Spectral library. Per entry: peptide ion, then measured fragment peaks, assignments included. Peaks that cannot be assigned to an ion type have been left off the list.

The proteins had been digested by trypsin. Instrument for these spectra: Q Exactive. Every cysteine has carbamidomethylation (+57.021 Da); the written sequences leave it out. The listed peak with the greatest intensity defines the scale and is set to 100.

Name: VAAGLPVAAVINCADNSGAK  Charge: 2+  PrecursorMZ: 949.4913
169.133	9	internal PV-CO
171.113	9	b2
197.128	6	internal PV
200.102	7	internal AAG
242.150	10	b3
268.165	6	internal GLP
299.171	24	b4
313.189	38	internal AAGL
339.203	11	internal AGLP
362.202	6	y4
367.232	9	internal GLPV
384.259	38	a5
412.256	23	b5
438.272	9	internal PVAAV
936.381	22	y9
1049.466	33	y10
1148.538	12	y11
1219.560	24	y12
1290.604	27	y13
1486.730	100	y15
Certainty: 99%